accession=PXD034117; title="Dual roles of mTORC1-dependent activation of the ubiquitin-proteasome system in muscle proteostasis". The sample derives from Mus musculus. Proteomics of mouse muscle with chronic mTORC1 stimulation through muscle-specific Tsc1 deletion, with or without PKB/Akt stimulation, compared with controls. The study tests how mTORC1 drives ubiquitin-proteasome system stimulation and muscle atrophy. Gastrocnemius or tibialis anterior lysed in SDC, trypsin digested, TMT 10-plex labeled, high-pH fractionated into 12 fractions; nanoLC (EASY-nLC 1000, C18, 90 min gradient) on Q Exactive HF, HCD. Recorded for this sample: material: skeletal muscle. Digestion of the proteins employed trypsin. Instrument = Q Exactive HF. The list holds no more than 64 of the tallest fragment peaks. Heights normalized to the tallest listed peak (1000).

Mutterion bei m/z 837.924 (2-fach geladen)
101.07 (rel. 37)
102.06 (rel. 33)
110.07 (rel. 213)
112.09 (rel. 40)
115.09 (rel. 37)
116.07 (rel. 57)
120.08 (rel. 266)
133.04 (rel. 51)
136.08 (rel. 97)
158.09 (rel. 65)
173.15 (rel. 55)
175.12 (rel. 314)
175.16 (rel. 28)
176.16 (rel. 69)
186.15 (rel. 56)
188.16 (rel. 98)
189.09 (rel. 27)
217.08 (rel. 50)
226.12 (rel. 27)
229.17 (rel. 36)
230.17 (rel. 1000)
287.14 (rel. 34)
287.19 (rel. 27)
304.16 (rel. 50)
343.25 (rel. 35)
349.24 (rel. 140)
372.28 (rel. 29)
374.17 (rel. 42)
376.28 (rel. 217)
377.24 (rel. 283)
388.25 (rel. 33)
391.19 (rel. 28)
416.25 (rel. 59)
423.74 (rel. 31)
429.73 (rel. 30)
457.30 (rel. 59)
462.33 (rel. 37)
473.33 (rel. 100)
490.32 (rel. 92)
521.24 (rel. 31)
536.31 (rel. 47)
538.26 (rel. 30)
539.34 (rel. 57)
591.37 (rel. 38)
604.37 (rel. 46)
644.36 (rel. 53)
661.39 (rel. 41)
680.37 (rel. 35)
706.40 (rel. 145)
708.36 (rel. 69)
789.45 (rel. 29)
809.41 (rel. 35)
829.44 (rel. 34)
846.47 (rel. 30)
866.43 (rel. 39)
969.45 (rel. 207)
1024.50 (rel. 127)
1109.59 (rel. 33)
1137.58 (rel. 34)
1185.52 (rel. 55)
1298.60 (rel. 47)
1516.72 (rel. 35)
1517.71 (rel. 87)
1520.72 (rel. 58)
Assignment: (+229.16)-FITDC(+57.02)TGLFSER (99%)
Modified residues: a TMT 6/10/11-plex tag on the N-terminus and carbamidomethylation on C5 | Chemical formula: C71[13C]4H116N17[15N]O23S | Calculated mass: 1673.8286 Da | Explained intensity: 63% | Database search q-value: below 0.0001 | Source protein: E3 UFM1-protein ligase 1 (Ufl1, Q8CCJ3) | Species: Mus musculus | Order taken from the database: none
What each peak is: 175.12 y1 | 304.16 y2 | 391.19 y3 | 538.26 y4 | 708.36 y6 | 809.41 y7 | 969.45 y8 | 1185.52 y10 | 1298.60 y11 | 377.24 b1 | 490.32 b2 | 591.37 b3 | 706.40 b4 | 866.43 b5 | 1024.50 b7 | 1137.58 b8 | 158.09 y1-NH3 | 287.14 y2-NH3 | 374.17 y3-NH3 | 521.24 y4-NH3 | 349.24 a1 | 462.33 a2 | 1109.59 a8 | 189.09 internal TD-CO | 217.08 internal TD | 102.06 E immonium | 112.09 R-NH3 immonium | 120.08 F immonium | 133.04 C(cam) immonium | 230.17 intact tag